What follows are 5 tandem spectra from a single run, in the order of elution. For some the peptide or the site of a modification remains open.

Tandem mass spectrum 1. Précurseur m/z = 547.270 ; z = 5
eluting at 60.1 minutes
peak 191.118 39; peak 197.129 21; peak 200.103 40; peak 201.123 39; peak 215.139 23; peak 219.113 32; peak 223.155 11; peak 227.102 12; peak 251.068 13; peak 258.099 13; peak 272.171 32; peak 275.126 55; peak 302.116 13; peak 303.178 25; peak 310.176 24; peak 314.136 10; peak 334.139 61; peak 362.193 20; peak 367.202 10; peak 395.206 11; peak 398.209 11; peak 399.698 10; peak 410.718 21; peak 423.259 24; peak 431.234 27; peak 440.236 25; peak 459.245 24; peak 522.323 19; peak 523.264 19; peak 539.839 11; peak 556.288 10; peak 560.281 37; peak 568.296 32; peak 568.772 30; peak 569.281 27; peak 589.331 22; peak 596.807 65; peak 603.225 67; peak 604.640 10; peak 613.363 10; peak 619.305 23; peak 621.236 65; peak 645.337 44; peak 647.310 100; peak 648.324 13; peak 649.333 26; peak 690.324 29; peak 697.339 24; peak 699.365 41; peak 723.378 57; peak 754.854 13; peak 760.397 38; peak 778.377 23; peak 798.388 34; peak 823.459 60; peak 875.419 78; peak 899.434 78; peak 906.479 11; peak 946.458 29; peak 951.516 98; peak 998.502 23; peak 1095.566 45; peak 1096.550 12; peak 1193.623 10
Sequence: HHSDGSVSLSGHLQ(+0.98)PPPVTTEQHGAR
ID confidence: 60%
Could also be: HHSDGSVSLSGHLQPPPVTTEQHGAR at M+1 (30%)
The 1 Da shift has two readings: isotope or deamidation.
Assignments (best match):
peak 191.118 39 <none>; peak 197.129 21 <none>; peak 200.103 40 <none>; peak 201.123 39 <none>; peak 215.139 23 <none>; peak 219.113 32 <none>; peak 223.155 11 <none>; peak 227.102 12 <none>; peak 251.068 13 <none>; peak 258.099 13 <none>; peak 272.171 32 <none>; peak 275.126 55 <b2>; peak 302.116 13 <b6-H2O++>; peak 303.178 25 <y3>; peak 310.176 24 <none>; peak 314.136 10 <none>; peak 334.139 61 <none>; peak 362.193 20 <none>; peak 367.202 10 <none>; peak 395.206 11 <int(LSGH)>; peak 398.209 11 <y11+++>; peak 399.698 10 <y7++>; peak 410.718 21 <none>; peak 423.259 24 <none>; peak 431.234 27 <none>; peak 440.236 25 <y4>; peak 459.245 24 <none>; peak 522.323 19 <none>; peak 523.264 19 <none>; peak 539.839 11 <none>; peak 556.288 10 <none>; peak 560.281 37 <none>; peak 568.296 32 <y5>; peak 568.772 30 <none>; peak 569.281 27 <none>; peak 589.331 22 <none>; peak 596.807 65 <y11++>; peak 603.225 67 <b6-H2O>; peak 604.640 10 <none>; peak 613.363 10 <none>; peak 619.305 23 <none>; peak 621.236 65 <b6>; peak 645.337 44 <y12++>; peak 647.310 100 <none>; peak 648.324 13 <none>; peak 649.333 26 <none>; peak 690.324 29 <none>; peak 697.339 24 <y6>; peak 699.365 41 <none>; peak 723.378 57 <none>; peak 754.854 13 <none>; peak 760.397 38 <none>; peak 778.377 23 <none>; peak 798.388 34 <y7>; peak 823.459 60 <none>; peak 875.419 78 <none>; peak 899.434 78 <y8>; peak 906.479 11 <none>; peak 946.458 29 <none>; peak 951.516 98 <none>; peak 998.502 23 <y9>; peak 1095.566 45 <y10>; peak 1096.550 12 <none>; peak 1193.623 10 <none>

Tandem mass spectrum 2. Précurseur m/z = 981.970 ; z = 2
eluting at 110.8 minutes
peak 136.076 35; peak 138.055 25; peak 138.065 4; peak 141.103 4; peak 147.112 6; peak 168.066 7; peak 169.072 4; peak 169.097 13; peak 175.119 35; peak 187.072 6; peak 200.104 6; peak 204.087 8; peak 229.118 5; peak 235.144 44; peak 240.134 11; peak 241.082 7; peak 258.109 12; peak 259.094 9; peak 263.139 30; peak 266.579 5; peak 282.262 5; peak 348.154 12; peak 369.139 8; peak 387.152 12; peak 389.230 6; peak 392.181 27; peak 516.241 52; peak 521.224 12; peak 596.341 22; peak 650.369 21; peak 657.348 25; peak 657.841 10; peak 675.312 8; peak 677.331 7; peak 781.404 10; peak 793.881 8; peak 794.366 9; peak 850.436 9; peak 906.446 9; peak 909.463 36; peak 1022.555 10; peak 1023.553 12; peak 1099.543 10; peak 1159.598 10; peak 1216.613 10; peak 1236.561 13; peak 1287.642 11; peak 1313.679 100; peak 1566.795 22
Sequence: YVEEQ(+0.98)PGHLQMGFASIR
ID confidence: 65%
Could also be: YVEEQPGHLQMGFASIR at M+1 (30%)
The 1 Da shift has two readings: isotope or deamidation.
Assignments (best match):
peak 136.076 35 <imm Y>; peak 138.055 25 <none>; peak 138.065 4 <none>; peak 141.103 4 <none>; peak 147.112 6 <none>; peak 168.066 7 <none>; peak 169.072 4 <none>; peak 169.097 13 <none>; peak 175.119 35 <y1>; peak 187.072 6 <none>; peak 200.104 6 <none>; peak 204.087 8 <none>; peak 229.118 5 <int(VE)>; peak 235.144 44 <a2>; peak 240.134 11 <none>; peak 241.082 7 <int(EE-H2O)>; peak 258.109 12 <none>; peak 259.094 9 <int(EE)>; peak 263.139 30 <b2>; peak 266.579 5 <none>; peak 282.262 5 <none>; peak 348.154 12 <none>; peak 369.139 8 <none>; peak 387.152 12 <none>; peak 389.230 6 <none>; peak 392.181 27 <b3>; peak 516.241 52 <none>; peak 521.224 12 <b4>; peak 596.341 22 <none>; peak 650.369 21 <y6>; peak 657.348 25 <y12++>; peak 657.841 10 <none>; peak 675.312 8 <none>; peak 677.331 7 <none>; peak 781.404 10 <y7>; peak 793.881 8 <none>; peak 794.366 9 <none>; peak 850.436 9 <none>; peak 906.446 9 <none>; peak 909.463 36 <y8>; peak 1022.555 10 <y9>; peak 1023.553 12 <y9 iso1>; peak 1099.543 10 <none>; peak 1159.598 10 <y10>; peak 1216.613 10 <y11>; peak 1236.561 13 <none>; peak 1287.642 11 <none>; peak 1313.679 100 <y12>; peak 1566.795 22 <none>

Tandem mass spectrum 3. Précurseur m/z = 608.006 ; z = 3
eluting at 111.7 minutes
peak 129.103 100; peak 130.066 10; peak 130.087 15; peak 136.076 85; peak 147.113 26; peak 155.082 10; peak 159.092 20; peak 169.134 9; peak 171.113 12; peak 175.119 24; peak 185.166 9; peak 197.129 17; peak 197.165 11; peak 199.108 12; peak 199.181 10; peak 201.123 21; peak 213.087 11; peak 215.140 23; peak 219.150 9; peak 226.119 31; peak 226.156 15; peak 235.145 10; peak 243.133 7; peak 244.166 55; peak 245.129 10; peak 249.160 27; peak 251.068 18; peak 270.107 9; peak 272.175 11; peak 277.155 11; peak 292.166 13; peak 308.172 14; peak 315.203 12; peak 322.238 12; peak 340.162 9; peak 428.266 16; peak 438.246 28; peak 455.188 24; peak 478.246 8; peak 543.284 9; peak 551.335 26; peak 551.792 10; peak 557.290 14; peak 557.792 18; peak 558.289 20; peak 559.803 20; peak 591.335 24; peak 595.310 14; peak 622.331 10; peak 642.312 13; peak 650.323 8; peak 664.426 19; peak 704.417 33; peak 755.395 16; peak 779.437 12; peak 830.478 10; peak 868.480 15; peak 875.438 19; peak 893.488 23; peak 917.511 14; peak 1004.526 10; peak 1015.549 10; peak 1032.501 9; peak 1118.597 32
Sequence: LYKWLPQNDLLGHPK
ID confidence: 50%
Could also be: LYKWIPQNDLLGHPK (50%)
Mass alone cannot separate the I and L versions.
Assignments (best match):
peak 129.103 100 <y1-H2O>; peak 130.066 10 <none>; peak 130.087 15 <y1-NH3>; peak 136.076 85 <imm Y>; peak 147.113 26 <y1>; peak 155.082 10 <none>; peak 159.092 20 <imm W>; peak 169.134 9 <none>; peak 171.113 12 <none>; peak 175.119 24 <none>; peak 185.166 9 <none>; peak 197.129 17 <none>; peak 197.165 11 <none>; peak 199.108 12 <none>; peak 199.181 10 <none>; peak 201.123 21 <none>; peak 213.087 11 <none>; peak 215.140 23 <none>; peak 219.150 9 <none>; peak 226.119 31 <none>; peak 226.156 15 <y2-H2O>; peak 235.145 10 <none>; peak 243.133 7 <none>; peak 244.166 55 <y2>; peak 245.129 10 <none>; peak 249.160 27 <a2>; peak 251.068 18 <none>; peak 270.107 9 <none>; peak 272.175 11 <none>; peak 277.155 11 <b2>; peak 292.166 13 <none>; peak 308.172 14 <int(LGH)>; peak 315.203 12 <none>; peak 322.238 12 <none>; peak 340.162 9 <int(PQN)>; peak 428.266 16 <int(KWL)>; peak 438.246 28 <y4>; peak 455.188 24 <int(PQND)>; peak 478.246 8 <int(YKW)>; peak 543.284 9 <none>; peak 551.335 26 <y5>; peak 551.792 10 <none>; peak 557.290 14 <none>; peak 557.792 18 <none>; peak 558.289 20 <none>; peak 559.803 20 <y10++>; peak 591.335 24 <b4>; peak 595.310 14 <none>; peak 622.331 10 <none>; peak 642.312 13 <none>; peak 650.323 8 <none>; peak 664.426 19 <none>; peak 704.417 33 <b5>; peak 755.395 16 <none>; peak 779.437 12 <y7>; peak 830.478 10 <none>; peak 868.480 15 <none>; peak 875.438 19 <none>; peak 893.488 23 <y8>; peak 917.511 14 <none>; peak 1004.526 10 <y9-NH3>; peak 1015.549 10 <none>; peak 1032.501 9 <none>; peak 1118.597 32 <y10>

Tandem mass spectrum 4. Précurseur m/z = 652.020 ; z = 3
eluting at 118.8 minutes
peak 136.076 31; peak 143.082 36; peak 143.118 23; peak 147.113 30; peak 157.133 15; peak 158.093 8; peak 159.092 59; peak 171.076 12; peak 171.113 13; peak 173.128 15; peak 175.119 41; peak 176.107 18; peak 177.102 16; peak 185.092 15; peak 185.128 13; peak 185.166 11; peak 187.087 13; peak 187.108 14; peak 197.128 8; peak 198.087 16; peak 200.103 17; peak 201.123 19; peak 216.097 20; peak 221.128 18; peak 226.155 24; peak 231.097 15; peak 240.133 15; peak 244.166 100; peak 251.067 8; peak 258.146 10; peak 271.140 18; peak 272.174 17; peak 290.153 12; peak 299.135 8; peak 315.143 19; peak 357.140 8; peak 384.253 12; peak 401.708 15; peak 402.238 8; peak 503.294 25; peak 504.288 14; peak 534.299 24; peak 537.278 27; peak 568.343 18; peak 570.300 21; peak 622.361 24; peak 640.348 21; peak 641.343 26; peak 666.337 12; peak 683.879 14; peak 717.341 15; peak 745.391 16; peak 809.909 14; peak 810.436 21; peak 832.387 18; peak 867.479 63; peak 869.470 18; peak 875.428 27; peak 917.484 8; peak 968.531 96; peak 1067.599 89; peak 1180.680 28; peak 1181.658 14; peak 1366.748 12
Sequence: AAQSTGAWIVTGGLHTGIGR at M+1
ID confidence: 90%
Formula: C85H137N27O26; Monoisotopic mass: 1952.0228 Da
Assignments:
peak 136.076 31 <none>; peak 143.082 36 <b2>; peak 143.118 23 <none>; peak 147.113 30 <none>; peak 157.133 15 <none>; peak 158.093 8 <y1-NH3>; peak 159.092 59 <imm W>; peak 171.076 12 <none>; peak 171.113 13 <none>; peak 173.128 15 <none>; peak 175.119 41 <y1>; peak 176.107 18 <none>; peak 177.102 16 <none>; peak 185.092 15 <none>; peak 185.128 13 <none>; peak 185.166 11 <none>; peak 187.087 13 <none>; peak 187.108 14 <none>; peak 197.128 8 <none>; peak 198.087 16 <int(TGG-H2O)>; peak 200.103 17 <none>; peak 201.123 19 <none>; peak 216.097 20 <int(TGG)>; peak 221.128 18 <none>; peak 226.155 24 <none>; peak 231.097 15 <none>; peak 240.133 15 <int(VTG-H2O)>; peak 244.166 100 <none>; peak 251.067 8 <none>; peak 258.146 10 <int(VTG)>; peak 271.140 18 <b3>; peak 272.174 17 <none>; peak 290.153 12 <none>; peak 299.135 8 <none>; peak 315.143 19 <int(GAW)>; peak 357.140 8 <none>; peak 384.253 12 <none>; peak 401.708 15 <none>; peak 402.238 8 <y4>; peak 503.294 25 <y5>; peak 504.288 14 <none>; peak 534.299 24 <y11++>; peak 537.278 27 <none>; peak 568.343 18 <none>; peak 570.300 21 <none>; peak 622.361 24 <none>; peak 640.348 21 <y6>; peak 641.343 26 <none>; peak 666.337 12 <none>; peak 683.879 14 <y13++>; peak 717.341 15 <none>; peak 745.391 16 <none>; peak 809.909 14 <none>; peak 810.436 21 <none>; peak 832.387 18 <none>; peak 867.479 63 <y9>; peak 869.470 18 <none>; peak 875.428 27 <none>; peak 917.484 8 <none>; peak 968.531 96 <y10>; peak 1067.599 89 <y11>; peak 1180.680 28 <y12>; peak 1181.658 14 <none>; peak 1366.748 12 <y13>

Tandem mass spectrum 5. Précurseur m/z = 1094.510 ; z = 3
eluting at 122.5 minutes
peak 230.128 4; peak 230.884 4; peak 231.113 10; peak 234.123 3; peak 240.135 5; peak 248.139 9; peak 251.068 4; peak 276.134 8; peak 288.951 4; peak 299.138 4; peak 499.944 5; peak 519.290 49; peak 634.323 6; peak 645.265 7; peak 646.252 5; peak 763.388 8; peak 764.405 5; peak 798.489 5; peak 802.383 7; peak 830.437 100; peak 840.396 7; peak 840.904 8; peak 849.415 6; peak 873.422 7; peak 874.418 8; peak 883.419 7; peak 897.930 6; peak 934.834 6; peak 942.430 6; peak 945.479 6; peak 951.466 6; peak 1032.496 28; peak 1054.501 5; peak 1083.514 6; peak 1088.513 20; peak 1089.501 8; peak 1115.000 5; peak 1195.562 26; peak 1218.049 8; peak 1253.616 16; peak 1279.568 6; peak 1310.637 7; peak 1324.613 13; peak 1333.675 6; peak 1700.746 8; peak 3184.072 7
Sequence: QFSANDKVYTVEKADNFEYSDPVDGSISR
ID confidence: 90%
Formula: C143H213N37O52; Monoisotopic mass: 3280.5160 Da
Assignments:
peak 230.128 4 <none>; peak 230.884 4 <none>; peak 231.113 10 <none>; peak 234.123 3 <none>; peak 240.135 5 <none>; peak 248.139 9 <a2>; peak 251.068 4 <none>; peak 276.134 8 <b2>; peak 288.951 4 <none>; peak 299.138 4 <none>; peak 499.944 5 <none>; peak 519.290 49 <y5>; peak 634.323 6 <y6>; peak 645.265 7 <b6-H2O>; peak 646.252 5 <b6-NH3>; peak 763.388 8 <none>; peak 764.405 5 <none>; peak 798.489 5 <none>; peak 802.383 7 <none>; peak 830.437 100 <y8>; peak 840.396 7 <b15-NH3++>; peak 840.904 8 <b15-NH3++ iso1>; peak 849.415 6 <none>; peak 873.422 7 <b8-NH3>; peak 874.418 8 <none>; peak 883.419 7 <none>; peak 897.930 6 <none>; peak 934.834 6 <none>; peak 942.430 6 <none>; peak 945.479 6 <y9>; peak 951.466 6 <none>; peak 1032.496 28 <y10>; peak 1054.501 5 <none>; peak 1083.514 6 <none>; peak 1088.513 20 <p-H2O+++>; peak 1089.501 8 <none>; peak 1115.000 5 <none>; peak 1195.562 26 <y11>; peak 1218.049 8 <b21-NH3++>; peak 1253.616 16 <b11>; peak 1279.568 6 <none>; peak 1310.637 7 <none>; peak 1324.613 13 <y12>; peak 1333.675 6 <none>; peak 1700.746 8 <y15>; peak 3184.072 7 <none>

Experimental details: The sample material stems from Homo sapiens. Experimental condition: material: colon mucosa biopsy (sigmoid); clinical group: ulcerative colitis (non-inflamed tissue); method: nanoLC C18, Q Exactive Plus, positive DDA, label-free. Digestion protease: trypsin. The spectra were recorded with HCD fragmentation.